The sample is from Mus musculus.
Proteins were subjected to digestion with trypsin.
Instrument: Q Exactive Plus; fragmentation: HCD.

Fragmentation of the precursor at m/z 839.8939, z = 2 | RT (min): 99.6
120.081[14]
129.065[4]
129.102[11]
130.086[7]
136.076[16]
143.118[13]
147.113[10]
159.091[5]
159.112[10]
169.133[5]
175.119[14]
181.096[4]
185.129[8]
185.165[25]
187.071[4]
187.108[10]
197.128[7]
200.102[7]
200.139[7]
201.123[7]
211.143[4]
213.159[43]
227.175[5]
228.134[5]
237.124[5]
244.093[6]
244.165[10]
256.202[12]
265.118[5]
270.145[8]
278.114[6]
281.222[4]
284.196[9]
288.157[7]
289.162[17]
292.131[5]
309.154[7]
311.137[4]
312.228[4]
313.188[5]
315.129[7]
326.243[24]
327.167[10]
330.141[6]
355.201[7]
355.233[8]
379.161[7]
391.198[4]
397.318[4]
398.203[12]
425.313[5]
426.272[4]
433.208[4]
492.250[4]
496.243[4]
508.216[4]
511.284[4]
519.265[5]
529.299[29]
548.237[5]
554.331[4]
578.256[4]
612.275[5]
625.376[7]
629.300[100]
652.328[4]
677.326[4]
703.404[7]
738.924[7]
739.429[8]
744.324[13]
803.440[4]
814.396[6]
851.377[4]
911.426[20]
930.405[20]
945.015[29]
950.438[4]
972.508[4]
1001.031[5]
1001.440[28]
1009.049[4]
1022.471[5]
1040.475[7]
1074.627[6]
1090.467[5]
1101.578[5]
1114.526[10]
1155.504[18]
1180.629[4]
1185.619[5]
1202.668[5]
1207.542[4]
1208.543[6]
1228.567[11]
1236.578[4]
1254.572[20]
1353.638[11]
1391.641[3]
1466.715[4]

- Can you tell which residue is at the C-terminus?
  Arginine, R.

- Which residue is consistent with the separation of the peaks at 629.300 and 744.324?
  Between the peaks lies a gap of 115.024, matching aspartate (D), for which the residue mass is 115.027.

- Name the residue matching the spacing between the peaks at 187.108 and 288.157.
  The observed gap, 101.049, agrees with the residue mass of threonine (T), 101.048.

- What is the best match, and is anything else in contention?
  {"SVTYNLAWDPQDNR": "99%"}

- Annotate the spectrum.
  y1 at 175.119 | y2 at 289.162 | y5 at 629.300 | y6 at 744.324 | y7 at 930.405 | y8 at 1001.440 | y9 at 1114.526 | y10 at 1228.567 | y11 at 1391.641 | b2 at 187.108 | b3 at 288.157 | y5-NH3 at 612.275 | b3-H2O at 270.145 | b4-H2O at 433.208 | b5-NH3 at 548.237 | a2 at 159.112 | internal-TYN at 379.161 | internal-YNL at 391.198 | immonium Y at 136.076 | immonium W at 159.091

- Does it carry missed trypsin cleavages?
  Missed cleavages: none.